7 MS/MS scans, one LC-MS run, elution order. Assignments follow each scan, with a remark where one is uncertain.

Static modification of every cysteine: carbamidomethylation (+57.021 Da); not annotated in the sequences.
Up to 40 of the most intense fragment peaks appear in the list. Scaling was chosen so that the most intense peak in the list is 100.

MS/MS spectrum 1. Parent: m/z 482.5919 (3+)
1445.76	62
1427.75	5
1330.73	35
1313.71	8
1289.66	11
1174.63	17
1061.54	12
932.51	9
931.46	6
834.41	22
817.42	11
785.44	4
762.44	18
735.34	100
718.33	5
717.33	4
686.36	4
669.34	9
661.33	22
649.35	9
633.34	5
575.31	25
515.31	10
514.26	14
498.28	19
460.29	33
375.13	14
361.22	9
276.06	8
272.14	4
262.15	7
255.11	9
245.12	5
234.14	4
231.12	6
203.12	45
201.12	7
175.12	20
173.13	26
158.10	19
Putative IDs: {"DRLEFVGNPSRR": "99%"}
Modified residues: none | Intensity explained: 42% | Measured neutral mass: 1444.754 Da
Annotation: y1 = 175.12, b2-NH3 = 255.11, b2 = 272.14, y4-NH3 = 498.28, b4 = 514.26, y4 = 515.31, a5 = 633.34, b5 = 661.33, y6-NH3 = 669.34, y6 = 686.36, y7 = 785.44, b7 = 817.42, b8 = 931.46, y8 = 932.51, y9 = 1061.54, y10 = 1174.63, y11-NH3 = 1313.71, y11 = 1330.73, p = 1445.76

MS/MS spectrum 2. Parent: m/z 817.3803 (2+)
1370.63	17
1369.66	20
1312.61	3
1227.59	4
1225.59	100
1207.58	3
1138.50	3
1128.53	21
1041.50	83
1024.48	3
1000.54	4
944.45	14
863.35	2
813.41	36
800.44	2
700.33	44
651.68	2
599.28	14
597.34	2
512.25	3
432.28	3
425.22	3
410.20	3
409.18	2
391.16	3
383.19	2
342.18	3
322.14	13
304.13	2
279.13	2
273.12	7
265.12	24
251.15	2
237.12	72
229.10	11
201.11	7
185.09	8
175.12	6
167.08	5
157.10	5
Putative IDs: {"TYGSPSPMITSSSYR": "99%"}
Modified residues: none | Intensity explained: 86% | Measured neutral mass: 1632.746 Da
Annotation: internal SP-CO = 157.10, internal SP-H2O = 167.08, y1 = 175.12, internal SP = 185.09, internal PM-CO = 201.11, internal PM = 229.10, a2 = 237.12, b2 = 265.12, b3-H2O = 304.13, b3 = 322.14, internal PMI = 342.18, b4-H2O = 391.16, y3 = 425.22, y4 = 512.25, y5 = 599.28, y6 = 700.33, y7 = 813.41, y8 = 944.45, y9-NH3 = 1024.48, y9 = 1041.50, y10 = 1128.53, y11-H2O = 1207.58, y11 = 1225.59, y12 = 1312.61

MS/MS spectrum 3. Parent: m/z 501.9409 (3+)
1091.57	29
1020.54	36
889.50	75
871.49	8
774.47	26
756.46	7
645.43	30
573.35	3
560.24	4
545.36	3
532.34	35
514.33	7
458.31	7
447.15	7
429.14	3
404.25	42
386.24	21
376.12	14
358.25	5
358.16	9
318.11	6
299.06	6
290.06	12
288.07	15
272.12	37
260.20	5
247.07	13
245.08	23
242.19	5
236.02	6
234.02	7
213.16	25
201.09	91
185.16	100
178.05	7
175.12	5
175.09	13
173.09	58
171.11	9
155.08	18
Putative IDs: {"LVAEAMDELKGSIK": "99%"}
Modified residues: none | Intensity explained: 86% | Measured neutral mass: 1502.801 Da
Annotation: internal VA = 171.11, internal AE-CO = 173.09, a2 = 185.16, internal AE = 201.09, b2 = 213.16, y2-H2O = 242.19, internal DE = 245.08, internal MD = 247.07, y2 = 260.20, internal AEA = 272.12, internal AMD = 318.11, internal DEL = 358.16, internal MDE = 376.12, y4-H2O = 386.24, y4 = 404.25, internal EAMD = 447.15, y5-H2O = 514.33, y5 = 532.34, y6 = 645.43, y7-H2O = 756.46, y7 = 774.47, y8-H2O = 871.49, y8 = 889.50, y9 = 1020.54, y10 = 1091.57

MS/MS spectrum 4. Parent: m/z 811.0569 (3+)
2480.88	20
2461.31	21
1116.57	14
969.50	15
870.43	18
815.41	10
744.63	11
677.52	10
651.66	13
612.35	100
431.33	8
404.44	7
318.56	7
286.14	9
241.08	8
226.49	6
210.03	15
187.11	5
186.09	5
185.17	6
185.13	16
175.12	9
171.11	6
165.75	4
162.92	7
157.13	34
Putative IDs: {"ALESGQCGGAGLDVFVEEPPKDR": "90%"}
Modified residues: only the fixed ones | Intensity explained: 59% | Measured neutral mass: 2430.149 Da
Annotation: a2 = 157.13, internal GL = 171.11, y1 = 175.12, b2 = 185.13, internal GQ = 186.09, internal GLD = 286.14, y5 = 612.35, y7 = 870.43, y8 = 969.50, y9 = 1116.57

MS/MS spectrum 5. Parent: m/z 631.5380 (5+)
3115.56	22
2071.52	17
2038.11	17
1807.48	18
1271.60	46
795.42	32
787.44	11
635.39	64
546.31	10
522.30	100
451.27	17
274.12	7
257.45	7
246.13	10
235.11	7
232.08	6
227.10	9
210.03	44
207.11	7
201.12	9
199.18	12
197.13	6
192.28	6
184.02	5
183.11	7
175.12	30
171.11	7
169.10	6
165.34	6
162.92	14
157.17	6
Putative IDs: {"NSKPVHTTILNPHIHLIGEDAACIAYIR": "45%", "NSKPIHTTILNPHVHLIGEDAACIAYIR": "5%", "NSKPIHTTILNPHVHLIGDEAACIAYIR": "5%"}
Measured neutral mass: 3152.654 Da
Annotation for the first candidate: internal IG = 171.11, y1 = 175.12, internal PV = 197.13, internal AY-CO = 207.11, internal AY = 235.11, internal CI-CO = 246.13, internal CI = 274.12, y3 = 451.27, y4 = 522.30, b10^2+ = 546.31, y5 = 635.39, y6 = 795.42

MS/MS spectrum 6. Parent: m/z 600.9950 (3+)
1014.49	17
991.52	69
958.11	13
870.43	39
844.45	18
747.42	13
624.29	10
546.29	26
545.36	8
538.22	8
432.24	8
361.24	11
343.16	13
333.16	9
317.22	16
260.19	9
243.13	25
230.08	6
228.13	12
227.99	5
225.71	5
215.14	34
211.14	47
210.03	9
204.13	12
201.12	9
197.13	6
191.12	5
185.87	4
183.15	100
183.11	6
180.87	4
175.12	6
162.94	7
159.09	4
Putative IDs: {"LEIERDNLASDLATLK": "90%"}
Modified residues: none | Intensity explained: 29% | Measured neutral mass: 1799.963 Da
Annotation: a2 = 215.14, b2 = 243.13, y2 = 260.19, internal DNL = 343.16, y3 = 361.24, y5 = 545.36, y7 = 747.42, y15^2+ = 844.45, b7 = 870.43

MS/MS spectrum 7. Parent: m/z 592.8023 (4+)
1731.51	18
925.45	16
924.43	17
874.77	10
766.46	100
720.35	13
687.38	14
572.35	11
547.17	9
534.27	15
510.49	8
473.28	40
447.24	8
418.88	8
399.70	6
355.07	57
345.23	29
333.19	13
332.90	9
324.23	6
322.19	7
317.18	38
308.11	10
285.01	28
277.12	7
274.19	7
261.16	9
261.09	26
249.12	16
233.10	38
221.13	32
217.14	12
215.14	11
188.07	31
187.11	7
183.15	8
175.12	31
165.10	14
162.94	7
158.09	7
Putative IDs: {"EIKDDKMVMTLTFEDVQAVR": "90%"}
Modified residues: none | Intensity explained: 21% | Measured neutral mass: 2367.180 Da
Annotation: y1-NH3 = 158.09, y1 = 175.12, a2 = 215.14, y2 = 274.19, y3 = 345.23, y7-H2O^2+ = 399.70, y4 = 473.28, y5 = 572.35, y6 = 687.38

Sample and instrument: The study asks how the proteome of the anoxia-tolerant crucian carp responds to anoxia and reoxygenation. Brain, heart and liver from fish kept in normoxia, five days of anoxia, or five days of anoxia plus one day of reoxygenation (six fish per group) were analysed by label-free proteomics. Recorded for this sample: organism: Carassius carassius. Enzymatic digestion was performed using trypsin. MS/MS acquired on Q Exactive.